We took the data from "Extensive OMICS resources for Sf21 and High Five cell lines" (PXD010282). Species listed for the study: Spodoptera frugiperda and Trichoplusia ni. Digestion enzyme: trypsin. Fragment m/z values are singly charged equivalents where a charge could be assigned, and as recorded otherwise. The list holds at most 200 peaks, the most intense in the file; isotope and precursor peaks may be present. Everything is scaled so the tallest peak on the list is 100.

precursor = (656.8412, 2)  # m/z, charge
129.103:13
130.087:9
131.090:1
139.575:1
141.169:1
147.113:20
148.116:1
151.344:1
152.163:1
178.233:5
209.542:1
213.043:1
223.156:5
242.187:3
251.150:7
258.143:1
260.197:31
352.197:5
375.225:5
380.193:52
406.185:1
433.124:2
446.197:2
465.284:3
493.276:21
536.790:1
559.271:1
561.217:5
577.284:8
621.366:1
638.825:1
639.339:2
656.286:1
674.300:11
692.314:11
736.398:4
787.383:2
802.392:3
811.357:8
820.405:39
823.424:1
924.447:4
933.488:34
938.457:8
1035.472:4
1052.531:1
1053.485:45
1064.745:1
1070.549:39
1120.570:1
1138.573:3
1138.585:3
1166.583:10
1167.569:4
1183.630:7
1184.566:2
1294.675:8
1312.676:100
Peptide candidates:
1. [+42.0106]-SIHIKDSDDLK | 99%
Elemental formula: C56H93N15O21
Calculated mass: 1311.6670 Da
Precursor mass error: +0.6 ppm
Intensity explained: 87%
Cleavages seen: 10 of 10
Observed mass: 1311.668 Da
Order not fixed by the main ion series: none
Assigned peaks: [(1312.68, "prec"), (380.19, "b3"), (1053.49, "b9"), (820.41, "y7"), (1070.55, "y9"), (933.49, "y8"), (260.20, "y2"), (493.28, "b4"), (147.11, "y1"), (129.10, "y1-H2O"), (674.30, "y6-H2O"), (692.31, "y6"), (130.09, "y1-NH3"), (938.46, "b8"), (577.28, "y5"), (1183.63, "y10"), (251.15, "int(IH)"), (223.16, "int(IH-CO)"), (375.23, "y3"), (352.20, "a3"), (1035.47, "b9-H2O"), (736.40, "b6"), (242.19, "y2-H2O"), (465.28, "a4"), (802.39, "y7-H2O"), (621.37, "b5"), (823.42, "b7"), (559.27, "y5-H2O"), (1052.53, "y9-H2O"), (148.12, "y1 iso1"), (131.09, "y1-NH3 iso1")]